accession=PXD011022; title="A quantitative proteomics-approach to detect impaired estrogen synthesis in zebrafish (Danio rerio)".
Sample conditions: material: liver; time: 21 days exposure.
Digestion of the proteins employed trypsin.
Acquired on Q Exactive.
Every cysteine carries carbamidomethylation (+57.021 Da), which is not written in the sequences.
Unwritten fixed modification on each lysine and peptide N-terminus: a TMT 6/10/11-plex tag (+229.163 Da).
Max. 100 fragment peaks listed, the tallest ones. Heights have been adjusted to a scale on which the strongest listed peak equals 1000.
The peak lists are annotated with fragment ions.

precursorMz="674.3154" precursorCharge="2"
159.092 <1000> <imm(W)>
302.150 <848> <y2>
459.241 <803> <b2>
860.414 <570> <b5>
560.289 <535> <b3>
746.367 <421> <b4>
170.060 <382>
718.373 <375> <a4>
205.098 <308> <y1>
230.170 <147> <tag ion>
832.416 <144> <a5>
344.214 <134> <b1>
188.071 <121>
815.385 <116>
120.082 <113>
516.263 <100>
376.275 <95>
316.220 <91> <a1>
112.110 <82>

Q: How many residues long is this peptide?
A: It has 8 residues.

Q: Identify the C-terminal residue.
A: Residue: tryptophan (W).

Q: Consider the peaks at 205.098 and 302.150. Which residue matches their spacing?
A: Taking the difference yields 97.052, in agreement with proline (P), residue mass 97.053.

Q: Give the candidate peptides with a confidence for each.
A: NDTWNWPW (99%)

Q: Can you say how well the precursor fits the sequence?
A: The calculated m/z is 674.3196, so the error is -6.2 ppm.

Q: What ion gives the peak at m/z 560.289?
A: At m/z 560.289: b3, corresponding to the first 3 residues (NDT), charge 1+.

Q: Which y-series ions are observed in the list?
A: y1 and y2.